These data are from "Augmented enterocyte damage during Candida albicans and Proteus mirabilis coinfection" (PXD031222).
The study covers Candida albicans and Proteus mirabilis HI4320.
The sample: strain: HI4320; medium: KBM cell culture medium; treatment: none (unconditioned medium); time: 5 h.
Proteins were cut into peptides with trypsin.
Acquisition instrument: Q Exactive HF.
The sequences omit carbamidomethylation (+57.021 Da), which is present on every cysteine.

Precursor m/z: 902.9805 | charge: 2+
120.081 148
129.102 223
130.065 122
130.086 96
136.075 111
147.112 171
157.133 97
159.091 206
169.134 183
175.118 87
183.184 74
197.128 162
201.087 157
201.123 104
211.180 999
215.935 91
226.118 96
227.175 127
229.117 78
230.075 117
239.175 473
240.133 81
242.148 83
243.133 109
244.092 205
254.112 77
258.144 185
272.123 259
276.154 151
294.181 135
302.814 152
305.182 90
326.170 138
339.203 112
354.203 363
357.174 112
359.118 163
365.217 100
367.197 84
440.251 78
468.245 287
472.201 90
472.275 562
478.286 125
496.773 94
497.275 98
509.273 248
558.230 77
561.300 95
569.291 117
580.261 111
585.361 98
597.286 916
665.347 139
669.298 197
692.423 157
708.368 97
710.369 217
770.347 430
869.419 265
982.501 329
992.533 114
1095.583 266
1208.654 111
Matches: {"(+26)-VLDNEIILVTCGSAFK": "fairly high"}
Theoretical neutral mass: 1803.9441 Da; Error: +1.3 ppm; Explained intensity: 62%; Backbone bonds with an ion: 13 of 15; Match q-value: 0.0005; Species: Proteus mirabilis; Observed mass: 1803.946 Da
Fragment annotation:
m/z 120.081: Imm-F
m/z 129.102: y1-H2O
m/z 130.086: y1-NH3
m/z 147.112: y1
m/z 201.123: internal-VT
m/z 211.180: a2
m/z 227.175: internal-II
m/z 229.117: internal-LD
m/z 230.075: internal-DN
m/z 239.175: b2
m/z 243.133: internal-EI
m/z 244.092: internal-NE
m/z 294.181: y2
m/z 354.203: b3
m/z 357.174: internal-NEI
m/z 359.118: internal-DNE
m/z 365.217: y3
m/z 440.251: a4
m/z 468.245: b4
m/z 472.201: internal-LDNE
m/z 509.273: y5
m/z 569.291: a5
m/z 580.261: b5-NH3
m/z 597.286: b5
m/z 669.298: y6
m/z 710.369: b6
m/z 770.347: y7
m/z 869.419: y8
m/z 982.501: y9
m/z 1095.583: y10
m/z 1208.654: y11